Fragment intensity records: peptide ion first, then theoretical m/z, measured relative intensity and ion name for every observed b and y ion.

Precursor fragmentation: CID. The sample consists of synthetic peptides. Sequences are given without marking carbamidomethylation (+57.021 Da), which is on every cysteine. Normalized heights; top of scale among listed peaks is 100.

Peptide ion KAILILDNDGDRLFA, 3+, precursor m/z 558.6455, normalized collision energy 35
157.1153 1 b3++
200.1394 1 b2
237.1234 10 y2
270.1994 1 b5++
311.1714 1 y5++
313.2234 2 b3
326.7415 1 b6++
339.6821 2 y6++
350.2074 2 y3
384.2549 2 b7++
397.1956 4 y7++
426.3075 4 b4
441.2764 4 b8++
454.2170 10 y8++
498.7899 5 b9++
506.3085 3 y4
511.7305 6 y9++
527.3006 3 b10++
539.3915 29 b5
568.2725 17 y10++
584.8140 2 b11++
621.3355 4 y5
624.8146 5 y11++
652.4756 8 b6
662.8646 6 b12++
678.3569 8 y6
681.3566 4 y12++
719.4066 100 b13++
737.8986 1 y13++
767.5026 6 b7
792.9409 66 b14++
793.3839 66 y7
881.5455 3 b8
907.4268 2 y8
996.5724 1 b9
1022.4537 1 y9
1053.5939 1 b10
1135.5378 1 y10
1168.6208 1 b11

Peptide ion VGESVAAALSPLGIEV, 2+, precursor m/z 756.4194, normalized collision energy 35
247.1288 4 y2
286.1397 1 b3
360.2129 1 y3
373.1718 1 b4
417.2344 1 y4
472.2402 2 b5
530.3184 1 y5
543.2773 3 b6
614.3144 16 b7
627.3712 18 y6
685.3515 11 b8
714.4033 100 y7
798.4356 79 b9
827.4873 12 y8
885.4677 11 b10
898.5244 26 y9
969.5615 5 y10
982.5204 1 b11
1040.5986 5 y11
1095.6045 5 b12
1139.6670 1 y12
1152.6259 5 b13
1226.6991 1 y13
1265.7100 37 b14
1355.7417 1 y14
1394.7526 1 b15

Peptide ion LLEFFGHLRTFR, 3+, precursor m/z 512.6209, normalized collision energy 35
175.1190 1 y1
227.1754 6 b2
290.1717 1 y4++
322.1874 1 y2
346.7137 1 y5++
356.2180 1 b3
415.2432 1 y6++
423.2350 1 y3
443.7539 4 y7++
479.2633 1 b8++
503.2864 3 b4
517.2881 1 y8++
557.3138 1 b9++
579.3362 1 y4
590.8223 20 y9++
607.8376 1 b10++
650.3548 1 b5
655.3436 100 y10++
681.3719 1 b11++
692.4202 1 y5
707.3763 1 b6
711.8857 12 y11++
829.4791 1 y6
844.4352 1 b7
886.5006 1 y7
957.5193 1 b8

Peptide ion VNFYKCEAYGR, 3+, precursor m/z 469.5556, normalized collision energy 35
175.1190 1 y1
198.1055 2 y3++
214.1186 20 b2
232.1404 5 y2
233.6241 1 y4++
298.1454 1 y5++
326.6763 1 b5++
361.1870 7 b3
378.1607 3 y6++
395.2037 25 y3
406.6916 1 b6++
442.2082 10 y7++
466.2408 1 y4
471.2129 1 b7++
506.7315 5 b8++
523.7398 26 y8++
524.2504 18 b4
588.2631 5 b9++
595.2834 3 y5
597.2740 100 y9++
616.7739 1 b10++
652.3453 1 b5
654.2955 44 y10++
755.3141 2 y6
812.3760 1 b6
883.4091 1 y7
941.4186 1 b7
1012.4557 1 b8
1046.4724 1 y8
1193.5408 1 y9

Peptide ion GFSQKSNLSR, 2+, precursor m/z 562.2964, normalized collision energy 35
175.1190 3 y1
205.0972 10 b2
262.1510 10 y2
292.1292 8 b3
352.7061 5 y6++
375.1825 6 b7++
375.2350 6 y3
416.7354 7 y7++
420.1878 5 b4
460.2514 77 y8++
475.2405 1 b9++
489.2780 18 y4
533.7856 10 y9++
548.2827 4 b5
576.3100 100 y5
635.3148 6 b6
704.4050 58 y6
749.3577 3 b7
832.4636 17 y7
862.4418 5 b8
919.4955 16 y8
949.4738 4 b9

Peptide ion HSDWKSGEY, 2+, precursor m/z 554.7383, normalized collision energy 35
182.0812 11 y1
225.0982 37 b2
292.1397 14 y5++
311.1237 7 y2
340.1252 51 b3
368.1452 4 y3
371.1694 6 b6++
385.1794 2 y6++
399.6801 2 b7++
455.1772 100 y4
464.2014 85 b8++
486.2089 5 y8++
526.2045 42 b4
583.2722 13 y5
654.2994 29 b5
741.3315 3 b6
769.3515 85 y6
798.3529 15 b7
884.3785 50 y7
927.3955 13 b8
971.4105 67 y8

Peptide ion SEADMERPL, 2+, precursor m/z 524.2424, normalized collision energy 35
217.0819 43 b2
229.1547 33 y2
288.1190 16 b3
323.1731 2 y5++
385.2558 31 y3
403.1460 19 b4
410.1687 8 b7++
416.2051 15 y7++
458.6951 72 b8++
480.7264 10 y8++
514.2984 100 y4
534.1865 9 b5
645.3389 26 y5
663.2290 13 b6
760.3658 34 y6
819.3301 52 b7
831.4029 82 y7
916.3829 2 b8
960.4455 1 y8